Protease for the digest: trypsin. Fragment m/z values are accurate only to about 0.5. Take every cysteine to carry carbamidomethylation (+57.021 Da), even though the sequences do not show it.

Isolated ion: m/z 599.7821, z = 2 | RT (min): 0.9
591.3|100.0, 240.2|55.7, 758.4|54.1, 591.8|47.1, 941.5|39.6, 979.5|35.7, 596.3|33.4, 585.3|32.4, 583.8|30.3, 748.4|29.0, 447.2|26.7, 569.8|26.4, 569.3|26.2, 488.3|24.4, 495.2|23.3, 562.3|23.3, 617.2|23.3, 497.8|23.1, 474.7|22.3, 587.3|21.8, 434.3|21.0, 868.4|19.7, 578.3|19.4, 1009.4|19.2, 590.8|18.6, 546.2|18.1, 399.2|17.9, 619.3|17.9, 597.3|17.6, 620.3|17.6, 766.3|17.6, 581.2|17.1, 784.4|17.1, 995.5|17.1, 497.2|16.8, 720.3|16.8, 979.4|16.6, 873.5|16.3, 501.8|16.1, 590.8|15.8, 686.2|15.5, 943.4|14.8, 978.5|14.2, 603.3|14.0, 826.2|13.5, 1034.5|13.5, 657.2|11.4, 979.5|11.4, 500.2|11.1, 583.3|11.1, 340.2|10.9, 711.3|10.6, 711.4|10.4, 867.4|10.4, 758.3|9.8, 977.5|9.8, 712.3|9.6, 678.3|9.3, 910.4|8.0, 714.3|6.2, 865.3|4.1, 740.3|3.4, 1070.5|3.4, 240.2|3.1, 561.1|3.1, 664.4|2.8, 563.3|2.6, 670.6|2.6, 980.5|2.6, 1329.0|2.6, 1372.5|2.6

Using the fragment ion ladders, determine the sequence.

Neutral precursor mass: 1197.550 Da, from m/z 599.7821 at charge 2+.

y ladder, starting at 19.018 for water plus a proton, read from the C-terminus:
y 596.3: +577.3 = residues not identified by this step
y 711.3: +115.0 = D
y 941.5: +230.2 = a gap (could be D + D, or E + T, or M + V, in either order)
y 1070.5: +129.0 = E
MH+ exceeds the last y ion by 128.1, corresponding to K/Q

The b ladder begins at 1.007 (a proton) and is read from the N-terminus:
b 488.3: +487.3 = residues not identified by this step
b 603.3: +115.0 = D
b 766.3: +163.0 = Y
b 867.4: +101.1 = T
b 995.5: +128.1 = K/Q
(MH+ - H2O) less the final b ion: 185.0 = a gap (could be A + N, or G + K/Q, in either order)

The steps fix (K/Q)E<230.2>DYT(K/Q)<185.0>, where a mass stands for residues that they leave open.

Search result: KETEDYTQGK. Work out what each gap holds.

230.2 Da is TE, whose residues add up to 230.090.
185.0 Da is GK, whose residues add up to 185.116.
Its calculated mass is 1197.551 Da, and the precursor gives 1197.550.

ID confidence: firm, 99%
Peaks accounted for:
596.3 → y5+
711.3 → y6+
941.5 → y8+
1070.5 → y9+
488.3 → b4+
603.3 → b5+
766.3 → b6+
867.4 → b7+
995.5 → b8+
578.3 → y5-H2O+
240.2 → b2-H2O+
585.3 → b5-H2O+
748.4 → b6-H2O+
977.5 → b8-H2O+
978.5 → b8-NH3+
1034.5 → b9-H2O+
590.8 → precursor-H2O++